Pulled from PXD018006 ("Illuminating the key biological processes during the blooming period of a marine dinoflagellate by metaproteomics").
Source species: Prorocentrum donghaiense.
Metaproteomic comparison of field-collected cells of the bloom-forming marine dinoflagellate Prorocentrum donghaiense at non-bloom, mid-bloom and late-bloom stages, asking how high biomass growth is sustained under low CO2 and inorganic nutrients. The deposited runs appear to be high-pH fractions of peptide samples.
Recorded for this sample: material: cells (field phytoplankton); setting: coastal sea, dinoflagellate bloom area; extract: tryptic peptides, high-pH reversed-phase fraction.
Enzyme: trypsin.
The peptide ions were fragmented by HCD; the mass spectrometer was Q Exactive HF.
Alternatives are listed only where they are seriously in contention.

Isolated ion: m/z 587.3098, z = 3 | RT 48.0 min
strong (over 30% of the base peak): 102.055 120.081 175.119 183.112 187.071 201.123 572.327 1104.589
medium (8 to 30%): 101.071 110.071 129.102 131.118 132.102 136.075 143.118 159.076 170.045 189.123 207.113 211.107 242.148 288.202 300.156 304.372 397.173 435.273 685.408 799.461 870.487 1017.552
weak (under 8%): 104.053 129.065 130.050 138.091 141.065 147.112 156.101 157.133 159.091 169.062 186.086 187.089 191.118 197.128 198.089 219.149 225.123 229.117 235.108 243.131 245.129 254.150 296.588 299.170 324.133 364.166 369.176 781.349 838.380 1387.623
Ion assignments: 101.071 (imm(Q)), 102.055 (a1), 110.071 (imm(H)), 120.081 (imm(F)), 159.076 (internal GE-CO), 175.119 (y1), 186.086 (internal AN), 187.071 (internal GE), 201.123 (a2), 207.113 (internal SF-CO), 211.107 (b2-H2O), 225.123 (internal EL-H2O), 229.117 (b2), 235.108 (internal SF), 242.148 (internal LQ), 243.131 (internal EL), 288.202 (y2), 299.170 (internal ANL), 300.156 (internal GEL), 397.173 (b4-H2O), 435.273 (y3), 572.327 (y4), 685.408 (y5), 799.461 (y6), 870.487 (y7), 1017.552 (y8), 1104.589 (y9)
Best match: EVGELQSFANLHFLR (prob. 99%)
Molecular formula: C80H122N22O23 | Matched intensity: 70% | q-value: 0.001 | From protein: Carboxypeptidase (PCOR1329_LOCUS14665, A0ABN9QVX1) | Protein positions: 427-441 | Order taken from the database: E1-V2, G3-Q6